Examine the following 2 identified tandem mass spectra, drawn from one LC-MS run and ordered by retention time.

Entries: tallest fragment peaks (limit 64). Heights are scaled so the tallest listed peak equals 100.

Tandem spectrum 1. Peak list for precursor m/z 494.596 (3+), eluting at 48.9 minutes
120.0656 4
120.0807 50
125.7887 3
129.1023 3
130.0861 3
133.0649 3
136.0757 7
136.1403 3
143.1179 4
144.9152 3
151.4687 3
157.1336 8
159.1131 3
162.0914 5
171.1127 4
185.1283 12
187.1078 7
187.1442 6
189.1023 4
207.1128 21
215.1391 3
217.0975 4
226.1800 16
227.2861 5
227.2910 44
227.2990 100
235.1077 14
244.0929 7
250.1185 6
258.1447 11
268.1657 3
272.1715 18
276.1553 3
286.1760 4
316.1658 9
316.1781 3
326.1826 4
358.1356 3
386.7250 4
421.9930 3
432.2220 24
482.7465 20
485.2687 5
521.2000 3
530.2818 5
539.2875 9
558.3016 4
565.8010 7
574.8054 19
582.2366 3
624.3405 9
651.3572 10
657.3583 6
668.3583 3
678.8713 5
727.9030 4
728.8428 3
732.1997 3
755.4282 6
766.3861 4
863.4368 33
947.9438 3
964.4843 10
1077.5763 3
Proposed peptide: FSVAITPDHLEPR - very high
Modifications: none
Molecular formula: C67H104N18O20
Calculated mass: 1480.7674 Da
Intensity explained: 55%
Interpreted peaks:
120.0656 4 none
120.0807 50 Imm-F
125.7887 3 none
129.1023 3 none
130.0861 3 none
133.0649 3 none
136.0757 7 none
136.1403 3 none
143.1179 4 int VA-CO
144.9152 3 none
151.4687 3 none
157.1336 8 int AI-CO
159.1131 3 int SV-CO
162.0914 5 none
171.1127 4 int VA
185.1283 12 int AI
187.1078 7 int SV
187.1442 6 int IT-CO
189.1023 4 none
207.1128 21 a2+
215.1391 3 int IT
217.0975 4 b2-H2O+
226.1800 16 none
227.2861 5 none
227.2910 44 none
227.2990 100 none
235.1077 14 b2+
244.0929 7 none
250.1185 6 none
258.1447 11 int SVA
268.1657 3 int AIT-H2O
272.1715 18 y2+
276.1553 3 none
286.1760 4 int AIT
316.1658 9 b3-H2O+
316.1781 3 none
326.1826 4 y5++
358.1356 3 none
386.7250 4 none
421.9930 3 none
432.2220 24 y7++
482.7465 20 y8++
485.2687 5 none
521.2000 3 none
530.2818 5 y9-H2O++
539.2875 9 y9++
558.3016 4 none
565.8010 7 y10-H2O++
574.8054 19 y10++
582.2366 3 none
624.3405 9 y11++
651.3572 10 y5+
657.3583 6 none
668.3583 3 none
678.8713 5 none
727.9030 4 none
728.8428 3 none
732.1997 3 none
755.4282 6 none
766.3861 4 y6+
863.4368 33 y7+
947.9438 3 none
964.4843 10 y8+
1077.5763 3 y9+

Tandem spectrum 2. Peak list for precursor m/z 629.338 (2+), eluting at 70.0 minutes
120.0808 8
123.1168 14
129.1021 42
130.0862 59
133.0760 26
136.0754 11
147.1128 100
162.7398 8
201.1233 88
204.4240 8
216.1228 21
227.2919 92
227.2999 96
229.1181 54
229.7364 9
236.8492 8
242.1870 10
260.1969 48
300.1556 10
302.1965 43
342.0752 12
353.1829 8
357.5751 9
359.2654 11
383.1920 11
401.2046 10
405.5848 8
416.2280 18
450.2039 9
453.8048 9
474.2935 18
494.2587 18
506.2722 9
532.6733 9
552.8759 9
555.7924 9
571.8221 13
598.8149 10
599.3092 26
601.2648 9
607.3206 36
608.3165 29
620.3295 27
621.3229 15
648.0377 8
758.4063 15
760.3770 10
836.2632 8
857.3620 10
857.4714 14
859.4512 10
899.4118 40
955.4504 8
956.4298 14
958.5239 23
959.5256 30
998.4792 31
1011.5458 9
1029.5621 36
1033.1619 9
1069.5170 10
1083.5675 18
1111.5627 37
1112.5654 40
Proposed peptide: DLATVYVDVLK, carrying a sodium ion in place of a proton (+21.982 Da) at an undetermined site - high
Interpreted peaks:
120.0808 8 none
123.1168 14 none
129.1021 42 y1-H2O+
130.0862 59 y1-NH3+
133.0760 26 none
136.0754 11 Imm-Y
147.1128 100 y1+
162.7398 8 none
201.1233 88 a2+
204.4240 8 none
216.1228 21 none
227.2919 92 none
227.2999 96 none
229.1181 54 b2+
229.7364 9 none
236.8492 8 none
242.1870 10 y2-H2O+
260.1969 48 y2+
300.1556 10 b3+
302.1965 43 none
342.0752 12 none
353.1829 8 none
357.5751 9 none
359.2654 11 y3+
383.1920 11 b4-H2O+
401.2046 10 b4+
405.5848 8 none
416.2280 18 none
450.2039 9 none
453.8048 9 none
474.2935 18 none
494.2587 18 none
506.2722 9 none
532.6733 9 none
552.8759 9 none
555.7924 9 none
571.8221 13 y10++
598.8149 10 none
599.3092 26 none
601.2648 9 none
607.3206 36 none
608.3165 29 none
620.3295 27 prec-H2O++
621.3229 15 none
648.0377 8 none
758.4063 15 y6+
760.3770 10 none
836.2632 8 none
857.3620 10 none
857.4714 14 y7+
859.4512 10 none
899.4118 40 b8+
955.4504 8 none
956.4298 14 none
958.5239 23 y8+
959.5256 30 none
998.4792 31 b9+
1011.5458 9 y9-H2O+
1029.5621 36 y9+
1033.1619 9 none
1069.5170 10 none
1083.5675 18 a10+
1111.5627 37 b10+
1112.5654 40 b10+ M+1

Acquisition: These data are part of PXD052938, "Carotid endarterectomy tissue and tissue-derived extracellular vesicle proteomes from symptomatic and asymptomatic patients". Sample organism: Homo sapiens. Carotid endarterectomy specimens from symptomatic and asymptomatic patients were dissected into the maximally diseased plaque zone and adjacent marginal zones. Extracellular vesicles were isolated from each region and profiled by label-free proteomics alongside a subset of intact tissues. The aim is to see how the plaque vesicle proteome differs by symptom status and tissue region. Peptides were produced with trypsin as the protease. MS/MS on Orbitrap Exploris 480, fragmentation by HCD.